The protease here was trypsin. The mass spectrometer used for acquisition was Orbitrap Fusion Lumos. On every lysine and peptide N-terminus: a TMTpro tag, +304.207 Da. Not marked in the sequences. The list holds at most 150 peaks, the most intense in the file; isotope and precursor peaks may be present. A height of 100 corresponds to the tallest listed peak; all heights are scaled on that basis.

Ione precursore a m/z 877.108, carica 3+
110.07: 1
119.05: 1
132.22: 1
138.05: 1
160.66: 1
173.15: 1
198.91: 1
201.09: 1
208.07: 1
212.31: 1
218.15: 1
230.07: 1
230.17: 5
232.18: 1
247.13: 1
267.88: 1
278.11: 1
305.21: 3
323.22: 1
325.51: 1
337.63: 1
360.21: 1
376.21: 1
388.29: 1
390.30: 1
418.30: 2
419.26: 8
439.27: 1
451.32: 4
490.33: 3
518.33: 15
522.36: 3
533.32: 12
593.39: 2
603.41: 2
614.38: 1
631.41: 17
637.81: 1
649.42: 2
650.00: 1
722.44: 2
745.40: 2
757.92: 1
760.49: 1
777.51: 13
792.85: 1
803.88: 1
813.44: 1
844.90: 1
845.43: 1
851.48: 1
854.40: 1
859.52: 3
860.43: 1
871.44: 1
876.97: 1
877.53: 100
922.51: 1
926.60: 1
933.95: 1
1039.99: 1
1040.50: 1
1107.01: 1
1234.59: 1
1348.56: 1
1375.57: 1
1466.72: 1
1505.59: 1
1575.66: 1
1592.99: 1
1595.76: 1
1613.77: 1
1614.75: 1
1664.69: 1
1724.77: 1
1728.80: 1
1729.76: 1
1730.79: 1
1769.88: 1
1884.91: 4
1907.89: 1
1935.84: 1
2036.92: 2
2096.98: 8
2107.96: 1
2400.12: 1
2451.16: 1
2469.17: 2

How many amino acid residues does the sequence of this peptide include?
19 residues.

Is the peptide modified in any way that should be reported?
Nope.

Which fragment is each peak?
tag ion at 305.21 | a1 at 390.30 | b1 at 418.30 | y1 at 451.32 | y2 at 522.36 | b2 at 533.32 | y3 at 593.39 | b8^2+ at 637.81 | y4 at 722.44 | b4 at 745.40 | b12^2+ at 803.88 | y5 at 851.48 | b13^2+ at 854.40 | b5 at 860.43 | parent-NH3^3+ at 871.44 | y6 at 922.51 | y15-H2O^2+ at 933.95 | y17-H2O^2+ at 1039.99 | y17-H2O^2+ iso1 at 1040.50 | y12-H2O at 1466.72 | y13-H2O at 1595.76 | y13 at 1613.77 | y14 at 1769.88 | y15 at 1884.91 | b15 at 1907.89 | b16 at 2036.92 | y17 at 2096.98 | b17 at 2107.96

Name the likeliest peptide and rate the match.
1. LDPDDREEGTSSTAEEAAK (prob. 99%)